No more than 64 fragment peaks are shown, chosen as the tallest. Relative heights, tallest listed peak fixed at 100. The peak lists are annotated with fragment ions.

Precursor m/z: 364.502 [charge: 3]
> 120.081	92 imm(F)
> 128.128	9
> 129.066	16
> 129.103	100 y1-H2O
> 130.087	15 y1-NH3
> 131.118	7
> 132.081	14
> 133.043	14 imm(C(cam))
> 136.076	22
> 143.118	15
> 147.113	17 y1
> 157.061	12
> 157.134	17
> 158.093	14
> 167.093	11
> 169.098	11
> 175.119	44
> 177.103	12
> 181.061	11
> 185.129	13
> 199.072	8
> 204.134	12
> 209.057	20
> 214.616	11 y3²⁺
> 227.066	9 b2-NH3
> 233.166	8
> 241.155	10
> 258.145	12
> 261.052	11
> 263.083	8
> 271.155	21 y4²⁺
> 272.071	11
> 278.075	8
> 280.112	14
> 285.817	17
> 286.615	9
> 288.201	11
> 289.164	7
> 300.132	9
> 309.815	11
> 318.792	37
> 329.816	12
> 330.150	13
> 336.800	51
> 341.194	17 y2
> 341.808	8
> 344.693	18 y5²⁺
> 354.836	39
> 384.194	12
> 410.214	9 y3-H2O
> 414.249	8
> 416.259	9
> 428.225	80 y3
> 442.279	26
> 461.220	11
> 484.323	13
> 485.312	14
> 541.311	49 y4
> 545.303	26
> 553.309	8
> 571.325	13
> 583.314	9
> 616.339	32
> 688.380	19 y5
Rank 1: NEC[Carbamidomethyl]FLSH[Carbamidomethyl]K (75%)
Measured neutral mass: 1090.484 Da

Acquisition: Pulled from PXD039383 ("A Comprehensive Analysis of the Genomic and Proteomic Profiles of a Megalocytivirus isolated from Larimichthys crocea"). Origin (species): Megalocytivirus sp. Genome sequencing and label-free proteomics of a megalocytivirus strain isolated from large yellow croaker, aimed at cataloguing the viral proteins. One run analyses the supernatant of virus-infected MFF-1 cells and one analyses sucrose-gradient purified virions. Sample conditions: strain: FD201807; material: supernatant of virus-infected cells; genome: OQ475017. The sample was digested using trypsin. For these measurements the instrument was Q Exactive HF and fragmentation was done by HCD.